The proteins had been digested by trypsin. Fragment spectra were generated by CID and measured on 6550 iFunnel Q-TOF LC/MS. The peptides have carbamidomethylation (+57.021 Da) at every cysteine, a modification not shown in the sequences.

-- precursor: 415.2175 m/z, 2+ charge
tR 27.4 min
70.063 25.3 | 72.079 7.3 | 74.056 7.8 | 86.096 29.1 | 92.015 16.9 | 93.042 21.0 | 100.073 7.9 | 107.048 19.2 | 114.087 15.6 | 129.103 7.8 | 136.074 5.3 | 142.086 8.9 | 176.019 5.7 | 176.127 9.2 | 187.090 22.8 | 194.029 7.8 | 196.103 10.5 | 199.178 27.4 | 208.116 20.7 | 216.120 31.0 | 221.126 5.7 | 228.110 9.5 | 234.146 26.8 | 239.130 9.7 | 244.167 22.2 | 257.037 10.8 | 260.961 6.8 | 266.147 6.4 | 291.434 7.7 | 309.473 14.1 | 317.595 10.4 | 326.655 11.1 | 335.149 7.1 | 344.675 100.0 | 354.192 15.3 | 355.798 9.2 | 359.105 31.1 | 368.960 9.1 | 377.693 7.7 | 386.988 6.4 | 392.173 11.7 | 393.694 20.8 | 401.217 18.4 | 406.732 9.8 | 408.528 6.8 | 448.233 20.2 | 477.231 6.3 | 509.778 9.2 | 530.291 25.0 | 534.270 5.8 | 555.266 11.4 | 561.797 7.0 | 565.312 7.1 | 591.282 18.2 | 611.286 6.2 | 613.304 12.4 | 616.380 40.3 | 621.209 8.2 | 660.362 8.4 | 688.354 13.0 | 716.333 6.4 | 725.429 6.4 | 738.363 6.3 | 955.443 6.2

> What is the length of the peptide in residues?
The peptide is 7 residues long.

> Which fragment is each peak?
imm. P (70.063), imm. L/I (86.096), y1-H2O (129.103), imm. Y (136.074), b1 (142.086), b2-H2O (221.126), y2 (234.146), y6^2 (344.675), y4 (534.270), y5 (591.282), y6 (688.354)

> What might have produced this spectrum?
[+27.9949]-LPGYHSK
Reliability: very likely, 85%
Not ruled out: other - long shot, 15%

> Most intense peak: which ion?
Peak at m/z 344.675, assigned y6^2: the last 6 residues (PGYHSK), charge 2+.